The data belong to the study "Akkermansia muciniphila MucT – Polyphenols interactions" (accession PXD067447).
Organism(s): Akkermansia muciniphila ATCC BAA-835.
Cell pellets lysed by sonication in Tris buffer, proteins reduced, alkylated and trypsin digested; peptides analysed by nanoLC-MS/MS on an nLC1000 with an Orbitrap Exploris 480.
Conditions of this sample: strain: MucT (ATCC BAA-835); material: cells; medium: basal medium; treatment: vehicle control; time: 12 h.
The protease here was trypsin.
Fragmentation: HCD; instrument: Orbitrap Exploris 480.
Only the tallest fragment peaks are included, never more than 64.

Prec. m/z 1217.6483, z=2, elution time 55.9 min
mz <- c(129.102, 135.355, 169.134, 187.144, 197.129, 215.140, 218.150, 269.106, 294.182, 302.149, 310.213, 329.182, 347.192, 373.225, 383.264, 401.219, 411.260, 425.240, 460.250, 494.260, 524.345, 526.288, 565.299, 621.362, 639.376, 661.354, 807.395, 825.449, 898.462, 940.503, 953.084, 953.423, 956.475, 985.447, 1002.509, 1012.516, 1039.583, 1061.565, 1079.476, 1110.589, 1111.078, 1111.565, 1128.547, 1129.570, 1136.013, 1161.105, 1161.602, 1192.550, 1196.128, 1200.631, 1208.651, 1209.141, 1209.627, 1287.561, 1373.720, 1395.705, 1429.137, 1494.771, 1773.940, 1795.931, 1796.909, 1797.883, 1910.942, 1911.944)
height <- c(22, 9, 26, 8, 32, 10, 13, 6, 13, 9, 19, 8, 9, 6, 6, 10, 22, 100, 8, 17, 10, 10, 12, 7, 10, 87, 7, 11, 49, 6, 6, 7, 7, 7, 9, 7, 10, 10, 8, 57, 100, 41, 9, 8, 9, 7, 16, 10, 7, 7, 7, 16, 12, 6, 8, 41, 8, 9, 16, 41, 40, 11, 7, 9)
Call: no confident match
Observed mass: 2433.282 Da